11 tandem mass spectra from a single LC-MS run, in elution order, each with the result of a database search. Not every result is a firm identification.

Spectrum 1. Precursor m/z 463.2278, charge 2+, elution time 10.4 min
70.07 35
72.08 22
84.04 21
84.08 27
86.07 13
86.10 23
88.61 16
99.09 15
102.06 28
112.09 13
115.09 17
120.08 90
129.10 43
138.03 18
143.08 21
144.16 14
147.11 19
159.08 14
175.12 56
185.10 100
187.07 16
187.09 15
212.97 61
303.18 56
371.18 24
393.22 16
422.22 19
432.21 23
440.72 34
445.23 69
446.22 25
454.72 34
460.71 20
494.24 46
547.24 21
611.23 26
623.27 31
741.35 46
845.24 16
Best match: unknown

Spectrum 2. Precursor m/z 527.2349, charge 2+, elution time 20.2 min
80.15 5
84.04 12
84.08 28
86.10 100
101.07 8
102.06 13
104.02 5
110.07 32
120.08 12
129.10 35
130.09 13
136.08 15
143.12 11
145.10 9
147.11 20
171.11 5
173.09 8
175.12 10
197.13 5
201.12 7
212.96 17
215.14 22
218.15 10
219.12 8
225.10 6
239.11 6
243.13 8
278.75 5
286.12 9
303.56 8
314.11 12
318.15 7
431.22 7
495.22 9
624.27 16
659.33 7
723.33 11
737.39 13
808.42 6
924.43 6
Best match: not identified

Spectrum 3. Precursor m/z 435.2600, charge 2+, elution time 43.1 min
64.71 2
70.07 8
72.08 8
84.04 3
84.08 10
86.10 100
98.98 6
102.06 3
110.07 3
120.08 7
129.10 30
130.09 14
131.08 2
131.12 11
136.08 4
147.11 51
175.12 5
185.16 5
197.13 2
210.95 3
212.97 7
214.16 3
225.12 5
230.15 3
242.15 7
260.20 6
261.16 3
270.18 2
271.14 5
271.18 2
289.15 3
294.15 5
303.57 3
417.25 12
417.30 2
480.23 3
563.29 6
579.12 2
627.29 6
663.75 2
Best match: none found

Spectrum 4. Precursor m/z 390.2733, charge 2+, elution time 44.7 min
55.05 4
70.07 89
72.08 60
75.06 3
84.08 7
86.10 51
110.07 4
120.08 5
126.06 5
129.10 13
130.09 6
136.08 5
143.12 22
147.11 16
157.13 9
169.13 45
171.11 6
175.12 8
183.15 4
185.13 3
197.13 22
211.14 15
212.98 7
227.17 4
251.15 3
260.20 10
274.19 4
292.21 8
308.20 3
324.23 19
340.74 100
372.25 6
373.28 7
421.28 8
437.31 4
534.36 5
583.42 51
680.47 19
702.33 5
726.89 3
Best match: VPPLILK [0.75]
Annotation: 70.07: imm P, 72.08: imm V, 84.08: imm K-NH3, 86.10: imm L/I, 129.10: y1-H2O, 130.09: y1-NH3, 147.11: y1, 169.13: a2, 183.15: internal PL-CO, 197.13: b2, 211.14: internal PL, 227.17: internal LI, 260.20: y2, 292.21: y5++, 308.20: internal PPL, 324.23: internal PLI, 340.74: y6++, 373.28: y3, 421.28: internal PPLI, 437.31: internal PLIL, 534.36: internal PPLIL, 583.42: y5, 680.47: y6

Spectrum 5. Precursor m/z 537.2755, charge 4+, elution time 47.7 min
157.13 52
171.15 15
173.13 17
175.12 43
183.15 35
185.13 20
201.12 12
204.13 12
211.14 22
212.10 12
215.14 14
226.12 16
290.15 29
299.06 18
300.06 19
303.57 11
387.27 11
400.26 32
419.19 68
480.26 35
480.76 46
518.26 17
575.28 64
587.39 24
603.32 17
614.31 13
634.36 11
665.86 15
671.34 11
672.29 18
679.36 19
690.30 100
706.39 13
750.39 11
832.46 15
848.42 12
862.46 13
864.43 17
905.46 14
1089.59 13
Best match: none found

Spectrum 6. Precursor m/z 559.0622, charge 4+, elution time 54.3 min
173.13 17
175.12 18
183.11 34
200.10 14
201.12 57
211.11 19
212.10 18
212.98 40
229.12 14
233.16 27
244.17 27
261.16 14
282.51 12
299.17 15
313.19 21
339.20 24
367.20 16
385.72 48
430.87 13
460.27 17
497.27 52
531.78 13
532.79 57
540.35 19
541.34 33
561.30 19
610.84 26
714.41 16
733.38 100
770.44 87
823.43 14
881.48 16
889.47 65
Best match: not identified

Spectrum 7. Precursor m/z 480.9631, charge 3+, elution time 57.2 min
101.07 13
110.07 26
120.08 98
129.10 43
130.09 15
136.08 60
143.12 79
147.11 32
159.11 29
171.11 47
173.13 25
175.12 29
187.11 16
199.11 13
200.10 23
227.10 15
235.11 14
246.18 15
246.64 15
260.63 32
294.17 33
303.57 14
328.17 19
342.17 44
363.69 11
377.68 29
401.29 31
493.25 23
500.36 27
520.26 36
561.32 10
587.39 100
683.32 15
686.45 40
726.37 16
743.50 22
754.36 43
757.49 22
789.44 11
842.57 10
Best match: unknown
Part of the spectrum fits: RHPEYAVSVLLR (3+, m/z 480.61): 175.12: y1, 294.17: b2, 401.29: y3, 500.36: y4, 520.26: b4, 587.39: y5, 686.45: y6, 754.36: b6, 757.49: y7

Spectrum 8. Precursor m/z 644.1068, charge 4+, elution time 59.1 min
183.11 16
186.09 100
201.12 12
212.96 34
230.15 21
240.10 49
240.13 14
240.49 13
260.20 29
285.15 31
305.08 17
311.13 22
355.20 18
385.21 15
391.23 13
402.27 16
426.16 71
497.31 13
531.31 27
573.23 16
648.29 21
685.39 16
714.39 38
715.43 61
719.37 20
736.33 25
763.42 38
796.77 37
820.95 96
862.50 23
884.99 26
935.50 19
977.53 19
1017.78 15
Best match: no confident match

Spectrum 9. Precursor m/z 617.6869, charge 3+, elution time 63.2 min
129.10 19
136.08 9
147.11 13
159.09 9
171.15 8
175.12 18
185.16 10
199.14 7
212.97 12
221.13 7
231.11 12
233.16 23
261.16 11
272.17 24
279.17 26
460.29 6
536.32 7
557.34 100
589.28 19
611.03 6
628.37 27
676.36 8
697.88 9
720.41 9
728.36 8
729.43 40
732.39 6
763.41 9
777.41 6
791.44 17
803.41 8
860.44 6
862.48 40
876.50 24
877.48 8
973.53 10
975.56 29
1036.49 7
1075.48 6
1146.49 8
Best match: unassigned

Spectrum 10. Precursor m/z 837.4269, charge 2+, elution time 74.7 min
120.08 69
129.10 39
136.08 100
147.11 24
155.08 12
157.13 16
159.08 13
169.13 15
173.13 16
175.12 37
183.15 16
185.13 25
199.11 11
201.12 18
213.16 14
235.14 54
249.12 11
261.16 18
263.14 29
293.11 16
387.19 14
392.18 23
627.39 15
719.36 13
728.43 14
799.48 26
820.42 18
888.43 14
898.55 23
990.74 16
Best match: unassigned

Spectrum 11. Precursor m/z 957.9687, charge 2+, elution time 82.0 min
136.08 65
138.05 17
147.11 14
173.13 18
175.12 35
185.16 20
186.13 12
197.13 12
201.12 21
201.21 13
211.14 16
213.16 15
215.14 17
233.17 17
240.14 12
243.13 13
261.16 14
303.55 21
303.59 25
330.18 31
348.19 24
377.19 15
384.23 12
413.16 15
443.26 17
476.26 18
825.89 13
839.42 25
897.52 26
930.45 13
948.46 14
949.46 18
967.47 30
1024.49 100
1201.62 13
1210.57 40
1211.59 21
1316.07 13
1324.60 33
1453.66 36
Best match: no confident match

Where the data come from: Biological source: Bos taurus. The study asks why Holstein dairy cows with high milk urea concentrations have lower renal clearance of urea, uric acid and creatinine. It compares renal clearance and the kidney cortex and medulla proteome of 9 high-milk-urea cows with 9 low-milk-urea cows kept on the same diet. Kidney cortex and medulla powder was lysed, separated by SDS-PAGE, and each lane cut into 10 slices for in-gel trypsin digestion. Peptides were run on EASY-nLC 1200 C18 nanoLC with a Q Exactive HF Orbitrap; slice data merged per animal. Recorded for this sample: strain: German Holstein; material: kidney cortex and medulla; medium: total mixed ration, 15% crude protein. The enzyme used for digestion was trypsin. The instrument was Q Exactive HF.